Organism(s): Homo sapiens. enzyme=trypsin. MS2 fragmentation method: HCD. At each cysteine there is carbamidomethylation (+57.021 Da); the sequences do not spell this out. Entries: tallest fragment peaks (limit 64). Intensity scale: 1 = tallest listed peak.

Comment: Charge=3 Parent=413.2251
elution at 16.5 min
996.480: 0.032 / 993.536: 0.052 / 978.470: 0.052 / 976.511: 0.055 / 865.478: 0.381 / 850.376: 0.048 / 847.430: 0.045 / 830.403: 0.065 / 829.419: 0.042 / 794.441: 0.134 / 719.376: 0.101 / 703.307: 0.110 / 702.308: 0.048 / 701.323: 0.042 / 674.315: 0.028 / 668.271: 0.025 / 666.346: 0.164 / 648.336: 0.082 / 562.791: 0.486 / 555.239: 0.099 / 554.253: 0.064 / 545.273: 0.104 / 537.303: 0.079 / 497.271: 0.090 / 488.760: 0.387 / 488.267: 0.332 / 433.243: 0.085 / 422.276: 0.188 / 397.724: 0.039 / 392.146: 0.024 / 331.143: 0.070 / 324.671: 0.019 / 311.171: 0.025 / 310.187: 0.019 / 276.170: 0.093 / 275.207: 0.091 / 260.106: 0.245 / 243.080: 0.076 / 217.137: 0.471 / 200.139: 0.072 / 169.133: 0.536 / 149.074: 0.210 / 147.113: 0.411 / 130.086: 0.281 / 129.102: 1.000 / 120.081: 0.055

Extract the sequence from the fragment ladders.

The precursor, m/z 413.2251 with charge state 3+, has neutral mass 1236.653 Da.

The y-ion series, read from the C-terminus, with a start of 19.018 (water plus a proton):
y1 147.113: +128.095 = K
y2 275.207: +128.094 = K
y3 422.276: +147.069 = F
y4 537.303: +115.027 = D
y5 666.346: +129.043 = E
y6 794.441: +128.095 = K
y7 865.478: +71.037 = A
y8 993.536: +128.058 = Q
From the final y ion to the whole peptide (MH+): 244.12 = a gap (could be F + P, or L/I + M, in either order)

From these steps alone: [244.12]QAKEDFKK.

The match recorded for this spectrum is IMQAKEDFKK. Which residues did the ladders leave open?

244.12 = IM (calculated 244.125)
The whole peptide comes to 1236.654 Da, against 1236.653 measured.

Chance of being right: 99%
Ion assignments: y1 = 147.113 | y2 = 275.207 | y3 = 422.276 | y4 = 537.303 | y5 = 666.346 | y6 = 794.441 | y6++ = 397.724 | y7 = 865.478 | y7++ = 433.243 | y8 = 993.536 | y8++ = 497.271 | y9++ = 562.791 | y1-H2O = 129.102 | y1-NH3 = 130.086 | y5-H2O = 648.336 | y5-H2O++ = 324.671 | y8-NH3 = 976.511 | y8-H2O++ = 488.267 | y8-NH3++ = 488.760 | a2 = 217.137 | internal AK = 200.139 | internal MQ = 260.106 | internal FK = 276.170 | internal MQA = 331.143 | internal EDF = 392.146 | imm. F = 120.081